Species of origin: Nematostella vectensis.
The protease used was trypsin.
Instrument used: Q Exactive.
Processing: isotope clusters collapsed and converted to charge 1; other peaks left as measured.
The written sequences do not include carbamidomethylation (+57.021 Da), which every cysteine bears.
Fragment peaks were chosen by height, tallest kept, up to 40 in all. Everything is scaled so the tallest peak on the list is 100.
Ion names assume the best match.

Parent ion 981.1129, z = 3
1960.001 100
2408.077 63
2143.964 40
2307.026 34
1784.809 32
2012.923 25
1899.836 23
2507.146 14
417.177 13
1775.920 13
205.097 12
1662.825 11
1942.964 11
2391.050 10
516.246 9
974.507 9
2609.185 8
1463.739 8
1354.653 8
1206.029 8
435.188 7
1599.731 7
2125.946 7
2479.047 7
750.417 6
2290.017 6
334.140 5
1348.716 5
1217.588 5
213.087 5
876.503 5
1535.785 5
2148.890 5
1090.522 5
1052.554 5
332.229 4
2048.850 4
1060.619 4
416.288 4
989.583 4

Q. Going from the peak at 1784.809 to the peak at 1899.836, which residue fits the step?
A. The observed gap, 115.027, agrees with the residue mass of aspartate (D), 115.027.

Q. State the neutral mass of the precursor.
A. 2940.317 Da, where the mass equals 3 times (m/z − 1.00728).

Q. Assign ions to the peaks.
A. 416.288 -> y4, 750.417 -> y7, 974.507 -> y9, 1217.588 -> y11, 1354.653 -> y12, 1599.731 -> y14, 1784.809 -> y16, 1899.836 -> y17, 2012.923 -> y18, 2143.964 -> y19, 2307.026 -> y20, 2408.077 -> y21, 2507.146 -> y22, 205.097 -> b2, 334.140 -> b3, 435.188 -> b4, 2125.946 -> y19-H2O, 2290.017 -> y20-NH3, 2391.050 -> y21-NH3, 417.177 -> b4-H2O, 516.246 -> b5-H2O

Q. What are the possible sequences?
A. GFETVTYMIDGQNMHQDSHGNYGVLK, 99%

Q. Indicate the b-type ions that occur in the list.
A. b2, b3 and b4.

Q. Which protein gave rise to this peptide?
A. Pirin (NEMVEDRAFT_v1g171009, A7SIR9), residues 64 to 89.

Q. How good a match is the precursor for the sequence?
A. Theory gives m/z 981.1130; the error is then -0.1 ppm.

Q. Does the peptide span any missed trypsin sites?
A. None present.